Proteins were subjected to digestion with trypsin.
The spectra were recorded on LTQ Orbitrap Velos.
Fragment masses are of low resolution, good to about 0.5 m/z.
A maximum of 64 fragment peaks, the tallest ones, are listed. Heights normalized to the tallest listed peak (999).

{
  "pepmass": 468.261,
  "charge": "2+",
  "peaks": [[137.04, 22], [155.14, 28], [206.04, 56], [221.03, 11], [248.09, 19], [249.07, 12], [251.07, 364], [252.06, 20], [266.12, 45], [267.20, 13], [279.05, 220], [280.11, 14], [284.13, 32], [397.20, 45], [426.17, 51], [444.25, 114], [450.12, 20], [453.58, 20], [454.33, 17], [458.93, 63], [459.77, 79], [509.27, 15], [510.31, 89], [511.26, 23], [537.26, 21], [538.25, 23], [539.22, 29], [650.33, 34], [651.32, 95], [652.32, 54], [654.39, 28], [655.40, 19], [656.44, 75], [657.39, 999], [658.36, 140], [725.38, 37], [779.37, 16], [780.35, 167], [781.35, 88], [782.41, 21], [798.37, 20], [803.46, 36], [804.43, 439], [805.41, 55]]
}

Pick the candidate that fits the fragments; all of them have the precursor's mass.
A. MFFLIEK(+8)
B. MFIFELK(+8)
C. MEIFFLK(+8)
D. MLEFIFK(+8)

A = MFFLIEK(+8).

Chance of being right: 99%
Interpreted peaks: 155.14 -> y1 | 284.13 -> y2 | 397.20 -> y3 | 510.31 -> y4 | 657.39 -> y5 | 804.43 -> y6 | 279.05 -> b2 | 426.17 -> b3 | 539.22 -> b4 | 652.32 -> b5 | 137.04 -> y1-H2O | 266.12 -> y2-H2O | 251.07 -> a2 | 658.36 -> y5 isotope | 805.41 -> y6 isotope